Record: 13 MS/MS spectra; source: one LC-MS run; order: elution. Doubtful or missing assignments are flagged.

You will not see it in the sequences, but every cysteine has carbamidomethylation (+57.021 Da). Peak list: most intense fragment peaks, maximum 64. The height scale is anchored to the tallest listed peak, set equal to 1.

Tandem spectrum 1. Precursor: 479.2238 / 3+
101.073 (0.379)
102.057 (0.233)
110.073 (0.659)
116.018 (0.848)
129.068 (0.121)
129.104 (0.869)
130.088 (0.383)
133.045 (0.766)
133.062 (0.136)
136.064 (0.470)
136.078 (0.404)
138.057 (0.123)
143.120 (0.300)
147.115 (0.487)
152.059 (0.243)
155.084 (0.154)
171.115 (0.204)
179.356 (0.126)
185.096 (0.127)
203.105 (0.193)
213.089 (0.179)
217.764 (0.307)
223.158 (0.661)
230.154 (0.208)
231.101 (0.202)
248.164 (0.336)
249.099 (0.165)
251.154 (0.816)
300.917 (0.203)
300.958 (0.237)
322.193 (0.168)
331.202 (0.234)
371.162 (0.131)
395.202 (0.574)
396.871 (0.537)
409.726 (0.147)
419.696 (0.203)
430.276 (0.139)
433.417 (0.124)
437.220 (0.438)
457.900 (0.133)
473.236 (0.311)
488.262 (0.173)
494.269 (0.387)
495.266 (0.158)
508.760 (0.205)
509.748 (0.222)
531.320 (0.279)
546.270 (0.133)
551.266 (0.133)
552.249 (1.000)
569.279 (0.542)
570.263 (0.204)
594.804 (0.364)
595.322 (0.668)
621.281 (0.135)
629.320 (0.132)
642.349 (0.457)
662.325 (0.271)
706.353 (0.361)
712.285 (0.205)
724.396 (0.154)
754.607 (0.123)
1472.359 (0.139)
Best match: HIADDCQTVM(ox)TK selected as M+1
Match confidence: 0.99
What each peak is:
* 552.25 = b5
* 129.10 = y1-H2O
* 251.15 = b2
* 133.05 = C(cam) immonium
* 595.32 = y5
* 223.16 = a2
* 110.07 = H immonium
* 395.20 = y3
* 147.12 = y1
* 437.22 = b4
* 494.27 = y4
* 130.09 = y1-NH3
* 101.07 = Q immonium
* 706.35 = y6-NH3
* 248.16 = y2
* 531.32 = y5-CH4SO
* 331.20 = y3-CH4SO
* 230.15 = y2-H2O
* 712.29 = b6
* 322.19 = b3

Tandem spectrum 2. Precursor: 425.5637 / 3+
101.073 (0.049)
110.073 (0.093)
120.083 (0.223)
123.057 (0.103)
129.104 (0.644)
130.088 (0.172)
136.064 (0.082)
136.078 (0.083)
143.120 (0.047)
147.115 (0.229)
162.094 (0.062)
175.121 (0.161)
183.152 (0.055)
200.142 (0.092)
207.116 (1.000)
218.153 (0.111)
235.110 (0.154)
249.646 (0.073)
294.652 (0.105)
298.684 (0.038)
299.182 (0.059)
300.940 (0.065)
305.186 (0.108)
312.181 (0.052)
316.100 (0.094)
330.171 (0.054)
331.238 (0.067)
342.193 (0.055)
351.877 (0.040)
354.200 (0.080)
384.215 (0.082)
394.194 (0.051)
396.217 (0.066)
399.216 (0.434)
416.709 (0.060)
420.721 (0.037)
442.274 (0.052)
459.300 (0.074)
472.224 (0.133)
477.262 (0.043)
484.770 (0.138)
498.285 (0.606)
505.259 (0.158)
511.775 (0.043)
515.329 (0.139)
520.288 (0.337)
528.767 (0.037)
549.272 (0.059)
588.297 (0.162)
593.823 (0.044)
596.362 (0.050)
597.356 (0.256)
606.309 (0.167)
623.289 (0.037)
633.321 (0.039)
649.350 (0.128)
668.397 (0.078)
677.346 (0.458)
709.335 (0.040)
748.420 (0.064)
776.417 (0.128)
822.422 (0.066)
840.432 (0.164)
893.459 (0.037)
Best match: SFAKDEHQLAK selected as M+1
Match confidence: 0.99
What each peak is:
* 207.12 = a2
* 129.10 = y1-H2O
* 520.29 = y9²⁺
* 147.12 = y1
* 120.08 = F immonium
* 130.09 = y1-NH3
* 840.43 = y7
* 235.11 = b2
* 484.77 = y8²⁺
* 472.22 = b8²⁺
* 218.15 = y2
* 110.07 = H immonium
* 200.14 = y2-H2O
* 354.20 = y6-H2O²⁺
* 459.30 = y4
* 331.24 = y3
* 396.22 = y10³⁺
* 822.42 = y7-H2O
* 549.27 = b5
* 299.18 = y5²⁺ isotope
* 442.27 = y4-NH3
* 596.36 = y5
* 101.07 = Q immonium
* 593.82 = y10²⁺
* 511.78 = y9-NH3²⁺
* 298.68 = y5²⁺
* 528.77 = b9²⁺
* 420.72 = y7²⁺

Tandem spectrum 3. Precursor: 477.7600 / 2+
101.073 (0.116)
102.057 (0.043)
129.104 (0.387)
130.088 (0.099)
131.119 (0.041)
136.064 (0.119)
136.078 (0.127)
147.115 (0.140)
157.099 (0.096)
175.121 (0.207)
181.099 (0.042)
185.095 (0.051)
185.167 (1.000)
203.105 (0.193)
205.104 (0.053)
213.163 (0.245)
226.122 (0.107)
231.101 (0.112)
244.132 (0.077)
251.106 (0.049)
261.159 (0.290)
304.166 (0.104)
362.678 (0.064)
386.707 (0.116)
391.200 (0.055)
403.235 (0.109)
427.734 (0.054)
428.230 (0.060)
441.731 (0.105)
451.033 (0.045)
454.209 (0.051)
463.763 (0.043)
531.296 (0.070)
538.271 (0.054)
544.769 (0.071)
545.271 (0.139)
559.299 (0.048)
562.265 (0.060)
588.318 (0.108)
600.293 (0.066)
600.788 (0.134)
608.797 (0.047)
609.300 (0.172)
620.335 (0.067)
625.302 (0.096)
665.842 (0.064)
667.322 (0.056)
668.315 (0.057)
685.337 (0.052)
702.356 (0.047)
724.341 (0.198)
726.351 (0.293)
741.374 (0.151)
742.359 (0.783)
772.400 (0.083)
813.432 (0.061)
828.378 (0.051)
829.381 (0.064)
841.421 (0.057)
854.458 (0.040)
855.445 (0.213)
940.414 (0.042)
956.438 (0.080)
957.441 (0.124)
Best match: VLGN(-nh3)GQVER
Match confidence: 0.75
What each peak is:
* 185.17 = a2
* 742.36 = y7
* 213.16 = b2
* 855.45 = y8
* 175.12 = y1
* 724.34 = y7-H2O
* 101.07 = Q immonium
* 403.24 = y3
* 588.32 = y5
* 304.17 = y2
* 531.30 = y4
* 362.68 = y7-H2O²⁺
* 428.23 = y8²⁺
* 668.32 = y6-NH3
* 667.32 = y6-H2O
* 685.34 = y6
* 102.06 = E immonium

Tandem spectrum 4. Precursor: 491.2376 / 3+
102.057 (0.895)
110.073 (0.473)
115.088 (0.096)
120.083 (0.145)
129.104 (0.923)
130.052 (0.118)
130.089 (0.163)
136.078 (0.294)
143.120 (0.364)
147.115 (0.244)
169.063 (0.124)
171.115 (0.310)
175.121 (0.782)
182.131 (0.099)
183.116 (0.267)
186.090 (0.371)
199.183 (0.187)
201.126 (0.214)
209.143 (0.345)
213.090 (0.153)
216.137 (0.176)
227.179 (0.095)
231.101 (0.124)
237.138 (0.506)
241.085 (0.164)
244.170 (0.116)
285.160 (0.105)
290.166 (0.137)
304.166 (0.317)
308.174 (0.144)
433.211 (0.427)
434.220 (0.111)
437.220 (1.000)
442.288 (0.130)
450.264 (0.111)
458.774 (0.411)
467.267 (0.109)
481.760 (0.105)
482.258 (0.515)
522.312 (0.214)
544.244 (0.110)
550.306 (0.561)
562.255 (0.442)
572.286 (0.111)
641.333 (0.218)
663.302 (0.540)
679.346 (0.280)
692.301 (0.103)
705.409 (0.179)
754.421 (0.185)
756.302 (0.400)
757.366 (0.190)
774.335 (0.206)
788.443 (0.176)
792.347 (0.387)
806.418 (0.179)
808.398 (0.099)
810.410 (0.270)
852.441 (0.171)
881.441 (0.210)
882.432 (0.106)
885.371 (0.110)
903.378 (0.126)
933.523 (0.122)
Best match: HVAEIEETEEER selected as M+1
Match confidence: 0.99
What each peak is:
* 437.22 = b4
* 102.06 = E immonium
* 175.12 = y1
* 550.31 = b5
* 663.30 = y5
* 237.14 = b2
* 110.07 = H immonium
* 562.26 = y4
* 433.21 = y3
* 792.35 = y6
* 143.12 = internal VA-CO
* 209.14 = a2
* 304.17 = y2
* 171.12 = internal VA
* 679.35 = b6
* 522.31 = a5
* 774.34 = y6-H2O
* 213.09 = internal ET-H2O
* 308.17 = b3
* 290.17 = b3-H2O
* 903.38 = y7-H2O
* 231.10 = internal ET
* 544.24 = y4-H2O
* 808.40 = b7

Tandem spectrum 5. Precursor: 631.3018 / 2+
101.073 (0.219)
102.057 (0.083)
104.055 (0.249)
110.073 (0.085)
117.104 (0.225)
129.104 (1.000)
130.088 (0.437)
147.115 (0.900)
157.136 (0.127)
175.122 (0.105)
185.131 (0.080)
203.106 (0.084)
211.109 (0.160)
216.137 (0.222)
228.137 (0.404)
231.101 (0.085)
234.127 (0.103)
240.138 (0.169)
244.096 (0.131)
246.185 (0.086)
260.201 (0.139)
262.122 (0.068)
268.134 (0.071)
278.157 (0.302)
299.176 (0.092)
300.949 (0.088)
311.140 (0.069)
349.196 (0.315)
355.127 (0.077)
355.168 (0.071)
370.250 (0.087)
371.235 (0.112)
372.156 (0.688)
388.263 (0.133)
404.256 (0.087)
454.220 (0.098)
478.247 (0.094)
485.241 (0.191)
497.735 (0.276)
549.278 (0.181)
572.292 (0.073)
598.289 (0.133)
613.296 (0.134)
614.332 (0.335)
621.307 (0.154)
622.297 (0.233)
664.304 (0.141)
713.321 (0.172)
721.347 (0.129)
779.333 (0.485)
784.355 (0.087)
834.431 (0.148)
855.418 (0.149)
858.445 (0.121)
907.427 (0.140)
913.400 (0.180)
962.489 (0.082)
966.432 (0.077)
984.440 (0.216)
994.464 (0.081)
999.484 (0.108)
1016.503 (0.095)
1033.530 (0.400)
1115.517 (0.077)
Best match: (pyro)-EGVSKDDAEAMK
Match confidence: 0.70
What each peak is:
* 129.10 = y1-H2O
* 147.12 = y1
* 779.33 = y7
* 130.09 = y1-NH3
* 349.20 = y3
* 278.16 = y2
* 497.74 = y9²⁺
* 104.06 = M immonium
* 622.30 = prec-H2O²⁺
* 216.14 = internal SK
* 984.44 = b10
* 549.28 = y5
* 913.40 = b9
* 713.32 = b7
* 240.14 = a3
* 664.30 = y6
* 907.43 = y8
* 598.29 = b6
* 454.22 = y8²⁺
* 784.36 = b8
* 102.06 = E immonium
* 994.46 = y9
* 966.43 = b10-H2O
* 268.13 = b3
* 355.17 = b4

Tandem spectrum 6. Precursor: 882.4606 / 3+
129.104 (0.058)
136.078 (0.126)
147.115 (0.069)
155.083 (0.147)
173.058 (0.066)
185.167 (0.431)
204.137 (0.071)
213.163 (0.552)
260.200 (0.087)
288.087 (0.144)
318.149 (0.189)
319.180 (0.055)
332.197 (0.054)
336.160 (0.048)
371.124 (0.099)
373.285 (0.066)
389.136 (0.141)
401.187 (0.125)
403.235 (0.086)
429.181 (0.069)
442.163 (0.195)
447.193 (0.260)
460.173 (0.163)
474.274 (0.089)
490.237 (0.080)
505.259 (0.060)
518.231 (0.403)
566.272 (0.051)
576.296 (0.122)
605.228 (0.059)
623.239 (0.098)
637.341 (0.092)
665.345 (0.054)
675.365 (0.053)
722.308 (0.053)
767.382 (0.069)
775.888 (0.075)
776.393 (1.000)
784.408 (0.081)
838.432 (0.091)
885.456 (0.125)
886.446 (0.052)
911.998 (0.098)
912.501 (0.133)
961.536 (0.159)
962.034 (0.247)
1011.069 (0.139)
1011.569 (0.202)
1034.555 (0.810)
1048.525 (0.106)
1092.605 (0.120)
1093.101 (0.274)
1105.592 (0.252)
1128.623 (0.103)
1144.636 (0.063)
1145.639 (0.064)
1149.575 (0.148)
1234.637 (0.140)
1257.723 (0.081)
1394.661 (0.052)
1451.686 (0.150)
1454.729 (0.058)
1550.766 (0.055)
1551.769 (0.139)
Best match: DGDTAYVVTNNHVINGSDAVEVILK selected as M+2
Match confidence: 0.95
What each peak is:
* 1093.10 = y20²⁺ isotope
* 962.03 = y18²⁺ isotope
* 1011.57 = y19²⁺ isotope
* 442.16 = b5-H2O
* 318.15 = internal TAY-H2O
* 460.17 = b5
* 961.54 = y18²⁺
* 288.09 = b3
* 389.14 = b4
* 1011.07 = y19²⁺
* 912.50 = y17²⁺ isotope
* 136.08 = Y immonium
* 1092.61 = y20²⁺
* 371.12 = b4-H2O
* 912.00 = y17²⁺
* 623.24 = b6
* 260.20 = y2
* 1257.72 = y12
* 147.12 = y1
* 173.06 = b2
* 373.29 = y3
* 1145.64 = y11 isotope
* 1144.64 = y11
* 605.23 = b6-H2O
* 129.10 = y1-H2O
* 722.31 = b7
* 336.16 = internal TAY

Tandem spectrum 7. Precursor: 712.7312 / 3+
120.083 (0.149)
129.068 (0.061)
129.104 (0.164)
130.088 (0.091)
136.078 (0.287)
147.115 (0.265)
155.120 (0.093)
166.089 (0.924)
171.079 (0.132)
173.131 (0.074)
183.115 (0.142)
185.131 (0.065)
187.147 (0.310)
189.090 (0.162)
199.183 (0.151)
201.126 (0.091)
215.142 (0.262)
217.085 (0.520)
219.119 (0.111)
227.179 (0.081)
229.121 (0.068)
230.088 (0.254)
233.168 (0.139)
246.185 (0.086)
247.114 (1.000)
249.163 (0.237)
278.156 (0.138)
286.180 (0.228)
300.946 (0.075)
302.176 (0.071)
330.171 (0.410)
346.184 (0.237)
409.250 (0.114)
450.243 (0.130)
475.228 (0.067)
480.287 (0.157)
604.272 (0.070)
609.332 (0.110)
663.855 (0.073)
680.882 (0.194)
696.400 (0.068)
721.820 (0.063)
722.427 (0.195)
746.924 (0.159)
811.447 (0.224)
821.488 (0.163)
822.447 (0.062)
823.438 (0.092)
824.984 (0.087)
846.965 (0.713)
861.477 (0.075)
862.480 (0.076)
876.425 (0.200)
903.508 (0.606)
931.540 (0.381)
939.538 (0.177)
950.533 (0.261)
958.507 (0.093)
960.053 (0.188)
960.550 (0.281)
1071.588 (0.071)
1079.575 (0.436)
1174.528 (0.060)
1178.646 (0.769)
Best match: TDILAETGIREPLYITAMK selected as M+1
Match confidence: 0.99
What each peak is:
* 846.97 = y15²⁺
* 903.51 = y16²⁺
* 217.09 = b2
* 330.17 = b3
* 136.08 = Y immonium
* 960.55 = y17²⁺ isotope
* 147.12 = y1
* 286.18 = internal ITA
* 811.45 = y14²⁺
* 960.05 = y17²⁺
* 129.10 = y1-H2O
* 189.09 = a2
* 746.92 = y13²⁺
* 278.16 = y2
* 450.24 = y4
* 130.09 = y1-NH3
* 302.18 = a3
* 696.40 = y12²⁺
* 822.45 = y7-NH3

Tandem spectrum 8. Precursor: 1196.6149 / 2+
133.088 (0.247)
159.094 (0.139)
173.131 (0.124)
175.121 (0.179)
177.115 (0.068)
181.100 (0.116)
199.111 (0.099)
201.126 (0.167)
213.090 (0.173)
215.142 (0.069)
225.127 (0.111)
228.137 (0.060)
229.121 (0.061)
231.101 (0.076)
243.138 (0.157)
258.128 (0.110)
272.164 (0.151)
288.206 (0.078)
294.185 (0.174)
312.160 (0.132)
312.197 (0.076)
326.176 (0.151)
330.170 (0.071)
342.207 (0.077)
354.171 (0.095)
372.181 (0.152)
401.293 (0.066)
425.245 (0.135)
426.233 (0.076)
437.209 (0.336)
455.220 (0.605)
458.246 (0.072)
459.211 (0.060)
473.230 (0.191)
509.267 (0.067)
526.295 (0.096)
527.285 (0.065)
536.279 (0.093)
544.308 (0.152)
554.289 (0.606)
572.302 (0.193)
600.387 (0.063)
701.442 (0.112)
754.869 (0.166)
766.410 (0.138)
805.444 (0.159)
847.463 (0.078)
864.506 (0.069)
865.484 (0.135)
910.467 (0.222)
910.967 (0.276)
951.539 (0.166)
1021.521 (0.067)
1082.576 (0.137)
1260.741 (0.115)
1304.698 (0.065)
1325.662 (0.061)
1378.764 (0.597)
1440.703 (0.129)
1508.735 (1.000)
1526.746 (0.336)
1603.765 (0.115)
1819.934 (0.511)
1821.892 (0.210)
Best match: ELETVPTIPENFTDFNGGAAIR selected as M+1
Match confidence: 0.90
What each peak is:
* 1508.74 = y14
* 554.29 = b5-H2O
* 455.22 = b4-H2O
* 1819.93 = y17
* 910.97 = y17²⁺ isotope
* 910.47 = y17²⁺
* 572.30 = b5
* 473.23 = b4
* 175.12 = y1
* 294.19 = internal PTI-H2O
* 213.09 = internal ET-H2O
* 201.13 = internal TV
* 754.87 = y14²⁺
* 805.44 = y8
* 243.14 = b2
* 372.18 = b3
* 544.31 = a5
* 865.48 = b8-H2O
* 312.16 = internal ETV-H2O
* 173.13 = internal TV-CO
* 181.10 = internal PT-H2O
* 225.13 = b2-H2O
* 199.11 = internal PT
* 354.17 = b3-H2O
* 288.21 = y2
* 312.20 = internal PTI
* 231.10 = internal ET
* 330.17 = internal ETV
* 215.14 = a2
* 1021.52 = y10

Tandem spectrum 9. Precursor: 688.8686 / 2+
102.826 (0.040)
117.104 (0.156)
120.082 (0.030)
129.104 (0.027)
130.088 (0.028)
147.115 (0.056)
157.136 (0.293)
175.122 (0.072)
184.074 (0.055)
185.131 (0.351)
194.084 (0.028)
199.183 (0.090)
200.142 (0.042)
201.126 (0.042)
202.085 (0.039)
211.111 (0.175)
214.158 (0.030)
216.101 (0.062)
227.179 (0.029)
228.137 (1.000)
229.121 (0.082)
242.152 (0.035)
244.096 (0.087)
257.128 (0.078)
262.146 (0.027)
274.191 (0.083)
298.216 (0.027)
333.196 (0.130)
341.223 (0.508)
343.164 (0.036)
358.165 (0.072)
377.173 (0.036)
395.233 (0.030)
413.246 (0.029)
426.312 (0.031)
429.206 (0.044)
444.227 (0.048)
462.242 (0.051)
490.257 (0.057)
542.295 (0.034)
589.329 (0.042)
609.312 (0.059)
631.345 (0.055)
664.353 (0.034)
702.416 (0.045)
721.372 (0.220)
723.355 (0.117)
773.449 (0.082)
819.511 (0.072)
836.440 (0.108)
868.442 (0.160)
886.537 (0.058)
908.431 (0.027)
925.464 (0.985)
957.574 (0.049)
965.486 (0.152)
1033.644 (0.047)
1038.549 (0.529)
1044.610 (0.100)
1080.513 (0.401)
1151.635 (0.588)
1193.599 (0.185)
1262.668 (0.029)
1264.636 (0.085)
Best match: GSGMSALALVLN(deam)DK
Match confidence: 0.90
What each peak is:
* 1044.61 = y10
* 773.45 = y7
* 886.54 = y8
* 490.26 = y4
* 147.12 = y1
* 184.07 = b3-H2O
* 957.57 = y9
* 702.42 = y6
* 589.33 = y5
* 202.09 = b3
* 377.17 = y3
* 130.09 = y1-NH3
* 262.15 = y2
* 129.10 = y1-H2O

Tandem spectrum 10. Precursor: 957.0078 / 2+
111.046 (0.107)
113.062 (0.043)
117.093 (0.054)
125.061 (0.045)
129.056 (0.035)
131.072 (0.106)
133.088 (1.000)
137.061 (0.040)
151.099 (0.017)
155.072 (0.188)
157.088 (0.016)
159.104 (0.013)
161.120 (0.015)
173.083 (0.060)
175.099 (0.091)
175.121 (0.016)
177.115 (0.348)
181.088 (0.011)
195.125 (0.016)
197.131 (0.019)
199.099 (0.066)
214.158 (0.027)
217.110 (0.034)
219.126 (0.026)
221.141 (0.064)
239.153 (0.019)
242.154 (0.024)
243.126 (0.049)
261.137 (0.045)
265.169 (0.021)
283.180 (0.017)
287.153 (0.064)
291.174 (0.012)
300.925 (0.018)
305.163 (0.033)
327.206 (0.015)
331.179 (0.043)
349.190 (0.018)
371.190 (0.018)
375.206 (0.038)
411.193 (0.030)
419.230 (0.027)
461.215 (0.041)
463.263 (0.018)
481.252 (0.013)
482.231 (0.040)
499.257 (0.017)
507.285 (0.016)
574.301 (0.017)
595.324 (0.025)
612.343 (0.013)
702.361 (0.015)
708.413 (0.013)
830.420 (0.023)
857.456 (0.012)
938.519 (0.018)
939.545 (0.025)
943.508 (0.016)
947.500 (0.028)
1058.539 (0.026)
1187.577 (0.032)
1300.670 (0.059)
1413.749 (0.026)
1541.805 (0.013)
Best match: QLEGAILEDIQQIGNDR selected as M+1
Match confidence: 0.90
What each peak is:
* 1300.67 = y11
* 461.22 = y4
* 482.23 = b5-NH3
* 1187.58 = y10
* 411.19 = b4-NH3
* 947.50 = prec-H2O²⁺
* 214.16 = a2
* 1413.75 = y12
* 1058.54 = y9
* 242.15 = b2
* 830.42 = y7
* 499.26 = b5
* 574.30 = y5
* 943.51 = y8
* 175.12 = y1
* 702.36 = y6
* 612.34 = b6
* 1541.81 = y14

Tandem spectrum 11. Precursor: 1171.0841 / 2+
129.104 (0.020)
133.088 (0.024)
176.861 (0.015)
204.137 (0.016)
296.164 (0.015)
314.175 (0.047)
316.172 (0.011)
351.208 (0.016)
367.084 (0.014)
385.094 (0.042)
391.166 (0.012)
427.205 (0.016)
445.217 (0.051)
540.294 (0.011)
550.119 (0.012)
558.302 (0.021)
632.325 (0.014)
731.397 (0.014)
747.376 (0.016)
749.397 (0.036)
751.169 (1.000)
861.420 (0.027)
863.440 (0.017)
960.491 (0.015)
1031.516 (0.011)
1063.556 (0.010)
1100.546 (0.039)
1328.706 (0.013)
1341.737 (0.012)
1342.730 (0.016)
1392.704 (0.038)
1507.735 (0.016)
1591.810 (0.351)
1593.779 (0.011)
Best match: EIAMIFQDPMTSLNPTM(ox)SIGK selected as M+1
Match confidence: 0.85
What each peak is:
* 445.22 = b4
* 314.18 = b3
* 1392.70 = y13
* 749.40 = y7
* 558.30 = b5
* 129.10 = y1-H2O
* 863.44 = y8
* 204.14 = y2
* 427.21 = b4-H2O
* 1507.74 = y14
* 296.16 = b3-H2O
* 1328.71 = y13-CH4SO
* 540.29 = b5-H2O
* 1063.56 = y10

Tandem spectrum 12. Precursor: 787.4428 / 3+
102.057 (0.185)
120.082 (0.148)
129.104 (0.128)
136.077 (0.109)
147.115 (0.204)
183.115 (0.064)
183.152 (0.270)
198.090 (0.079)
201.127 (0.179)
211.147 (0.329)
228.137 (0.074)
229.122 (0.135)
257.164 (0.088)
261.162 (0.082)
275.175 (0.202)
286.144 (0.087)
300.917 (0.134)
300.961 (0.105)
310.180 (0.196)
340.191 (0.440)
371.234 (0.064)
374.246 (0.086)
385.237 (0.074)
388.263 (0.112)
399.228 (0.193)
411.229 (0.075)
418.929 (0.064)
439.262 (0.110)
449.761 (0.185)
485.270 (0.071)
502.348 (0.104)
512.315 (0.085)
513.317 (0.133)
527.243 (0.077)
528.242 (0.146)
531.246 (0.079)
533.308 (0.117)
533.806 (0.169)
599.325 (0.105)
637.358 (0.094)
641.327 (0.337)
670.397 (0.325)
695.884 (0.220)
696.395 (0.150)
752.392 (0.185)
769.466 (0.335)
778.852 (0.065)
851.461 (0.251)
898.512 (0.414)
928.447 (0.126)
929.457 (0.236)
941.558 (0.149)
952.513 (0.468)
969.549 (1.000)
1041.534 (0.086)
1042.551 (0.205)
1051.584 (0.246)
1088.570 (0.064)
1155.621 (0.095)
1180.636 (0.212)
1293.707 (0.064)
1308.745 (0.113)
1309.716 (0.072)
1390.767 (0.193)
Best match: RLATIDVEAPLEVTVDDLVYK selected as M+1
Match confidence: 0.99
What each peak is:
* 969.55 = b9
* 952.51 = y8
* 340.19 = internal PLE
* 898.51 = b8
* 769.47 = b7
* 211.15 = internal PL
* 670.40 = b6
* 183.15 = internal PL-CO
* 851.46 = y7
* 1051.58 = y9
* 695.88 = y12²⁺
* 147.12 = y1
* 310.18 = y2
* 1390.77 = y12
* 102.06 = E immonium
* 752.39 = y6
* 449.76 = b8²⁺
* 201.13 = internal VT
* 533.81 = b10²⁺
* 941.56 = a9
* 229.12 = internal ID
* 129.10 = y1-H2O
* 439.26 = internal PLEV
* 136.08 = Y immonium
* 637.36 = y5
* 411.23 = internal EAPL
* 385.24 = b7²⁺
* 183.12 = internal VT-H2O
* 1293.71 = y11

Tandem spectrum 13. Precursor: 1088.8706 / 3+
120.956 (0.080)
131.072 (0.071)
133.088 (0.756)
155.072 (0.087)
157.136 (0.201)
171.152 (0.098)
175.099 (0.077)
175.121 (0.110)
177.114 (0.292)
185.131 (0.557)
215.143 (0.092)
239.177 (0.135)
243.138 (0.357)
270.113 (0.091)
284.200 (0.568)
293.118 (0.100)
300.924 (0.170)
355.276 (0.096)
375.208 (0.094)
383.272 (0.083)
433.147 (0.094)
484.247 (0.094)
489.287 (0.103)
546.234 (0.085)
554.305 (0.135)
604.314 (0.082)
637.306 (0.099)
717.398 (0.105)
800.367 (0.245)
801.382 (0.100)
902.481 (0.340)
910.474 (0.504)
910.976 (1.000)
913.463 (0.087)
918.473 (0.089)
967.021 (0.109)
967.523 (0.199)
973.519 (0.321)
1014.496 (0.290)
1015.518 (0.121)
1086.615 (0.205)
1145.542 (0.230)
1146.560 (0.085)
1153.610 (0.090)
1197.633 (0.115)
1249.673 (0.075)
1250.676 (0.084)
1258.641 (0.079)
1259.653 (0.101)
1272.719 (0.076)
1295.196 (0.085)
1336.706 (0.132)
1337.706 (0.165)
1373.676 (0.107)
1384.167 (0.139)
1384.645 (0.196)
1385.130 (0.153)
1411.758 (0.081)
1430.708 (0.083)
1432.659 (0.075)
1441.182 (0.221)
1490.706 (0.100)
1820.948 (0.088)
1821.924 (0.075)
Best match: LAVVNGGDGSGQHPSQCLLDLMTIYEEFGR selected as M+1
Match confidence: 0.90
What each peak is:
* 284.20 = b3
* 185.13 = b2
* 1014.50 = y8
* 800.37 = y6
* 1145.54 = y9
* 1441.18 = y26²⁺
* 157.14 = a2
* 175.12 = y1
* 1259.65 = y10 isotope
* 1490.71 = y27²⁺
* 637.31 = y5
* 355.28 = a4
* 913.46 = y7
* 383.27 = b4
* 1258.64 = y10
* 1432.66 = y26-NH3²⁺

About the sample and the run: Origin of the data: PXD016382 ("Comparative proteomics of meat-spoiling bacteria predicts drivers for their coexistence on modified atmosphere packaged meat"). The sample: material: bacterial cells; medium: meat simulation medium; time: exponential growth phase. The digestion used trypsin. The measurements used Q Exactive HF-X as the mass spectrometer and HCD for fragmentation.